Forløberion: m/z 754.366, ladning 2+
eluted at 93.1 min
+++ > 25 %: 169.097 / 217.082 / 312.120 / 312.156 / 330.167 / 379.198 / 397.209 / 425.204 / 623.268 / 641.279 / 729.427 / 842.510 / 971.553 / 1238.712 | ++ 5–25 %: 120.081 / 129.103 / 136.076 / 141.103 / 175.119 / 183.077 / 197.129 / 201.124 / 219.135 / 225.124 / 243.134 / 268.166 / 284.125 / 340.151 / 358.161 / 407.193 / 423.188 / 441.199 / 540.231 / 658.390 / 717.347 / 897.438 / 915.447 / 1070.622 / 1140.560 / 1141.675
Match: YPEVDLPTVGSMLS
Estimated probability: 0.60
Not ruled out: anything else, 0.40
Precursor neutral mass: 1506.717 Da
Explained peaks: 136.076 imm. Y; 201.124 y2-H2O+; 219.135 y2+; 717.347 b6+; 897.438 b8-H2O+; 915.447 b8+; 1140.560 b11-H2O+

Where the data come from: Proteolytic enzyme: trypsin. The peptide ions were fragmented by HCD; the mass spectrometer was Orbitrap Fusion Lumos.